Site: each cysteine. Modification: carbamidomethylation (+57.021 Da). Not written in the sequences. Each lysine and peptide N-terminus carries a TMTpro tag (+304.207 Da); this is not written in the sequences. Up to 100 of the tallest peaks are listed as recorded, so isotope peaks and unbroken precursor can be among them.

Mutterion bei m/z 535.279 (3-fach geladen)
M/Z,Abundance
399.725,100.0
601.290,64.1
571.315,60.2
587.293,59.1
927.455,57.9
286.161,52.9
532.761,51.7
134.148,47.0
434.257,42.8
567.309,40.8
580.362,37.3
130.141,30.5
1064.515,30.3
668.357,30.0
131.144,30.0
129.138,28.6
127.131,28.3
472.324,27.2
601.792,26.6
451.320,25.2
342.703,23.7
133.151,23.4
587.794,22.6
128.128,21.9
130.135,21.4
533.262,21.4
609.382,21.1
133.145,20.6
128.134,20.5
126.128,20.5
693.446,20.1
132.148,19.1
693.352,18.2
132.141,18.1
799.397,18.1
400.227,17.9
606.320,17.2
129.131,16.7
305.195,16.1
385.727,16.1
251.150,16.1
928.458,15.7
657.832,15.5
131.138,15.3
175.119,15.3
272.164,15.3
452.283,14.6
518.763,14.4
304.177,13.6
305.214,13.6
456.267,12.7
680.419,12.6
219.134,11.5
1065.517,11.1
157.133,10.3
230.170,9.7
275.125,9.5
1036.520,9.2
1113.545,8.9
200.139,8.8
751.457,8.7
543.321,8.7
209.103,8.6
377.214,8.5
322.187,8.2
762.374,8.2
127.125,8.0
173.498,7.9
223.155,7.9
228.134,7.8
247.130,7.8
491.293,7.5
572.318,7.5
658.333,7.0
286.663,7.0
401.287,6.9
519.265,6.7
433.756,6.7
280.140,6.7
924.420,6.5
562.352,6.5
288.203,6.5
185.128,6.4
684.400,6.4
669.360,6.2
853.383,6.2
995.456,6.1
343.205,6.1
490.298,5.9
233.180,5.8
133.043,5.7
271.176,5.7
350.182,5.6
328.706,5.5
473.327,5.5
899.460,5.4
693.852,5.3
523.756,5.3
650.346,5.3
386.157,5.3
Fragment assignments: reporter 134.148, reporter 130.141, reporter 131.144, reporter 129.138, reporter 127.131, y4 472.324, reporter 133.151, reporter 128.128, reporter 130.135, y5 609.382, reporter 133.145, reporter 128.134, reporter 126.128, reporter 132.148, b3 693.352, reporter 132.141, b2 606.320, reporter 129.131, y5^2+ 305.195, reporter 131.138, y1 175.119, cleaved tag 305.214, y6 680.419, y10 1113.545, y7 751.457, reporter 127.125, b1 491.293, y3 401.287, b5 924.420, y2 288.203, b4 853.383, b6 995.456, imm. C(cam) 133.043, y2-NH3 271.176, y4 13C 473.327
First choice: WDSCAAHAILR
Conf.: probable
Formula: C64[13C]7H111N19[15N]2O19S
Share of listed intensity explained: 33%
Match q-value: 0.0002
Species: Rattus norvegicus
Observed mass: 1602.815 Da
Order not fixed by the main ion series: none

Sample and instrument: Sampled organism(s): Rattus norvegicus. Proteolysis was carried out with trypsin. Acquisition details: instrument Orbitrap Fusion, fragmentation HCD.